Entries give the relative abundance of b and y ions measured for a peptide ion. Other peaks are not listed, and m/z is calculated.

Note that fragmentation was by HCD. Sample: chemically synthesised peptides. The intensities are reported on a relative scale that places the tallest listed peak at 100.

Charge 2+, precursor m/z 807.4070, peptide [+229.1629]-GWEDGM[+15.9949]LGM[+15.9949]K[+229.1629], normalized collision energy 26
287.192,6 = b1
376.276,18 = y1
473.271,11 = b2
523.311,2 = y2
580.333,11 = y3
602.314,22 = b3
693.417,6 = y4
717.341,100 = b4
897.474,37 = y6
921.397,7 = b6
1012.500,7 = y7
1034.481,8 = b7
1141.543,5 = y8
1238.538,4 = b9

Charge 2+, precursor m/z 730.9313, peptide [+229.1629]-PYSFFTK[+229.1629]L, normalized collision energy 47
327.223,12 = b1
489.360,43 = y2
490.286,71 = b2
577.318,100 = b3
590.407,45 = y3
724.387,42 = b4
737.476,27 = y4
871.455,24 = b5
884.544,10 = y5
971.576,8 = y6

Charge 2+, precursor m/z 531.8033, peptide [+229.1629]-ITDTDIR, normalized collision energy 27
175.119,4 = y1
288.203,100 = y2
343.254,2 = b1
504.278,5 = y4
559.329,7 = b3
775.404,33 = b5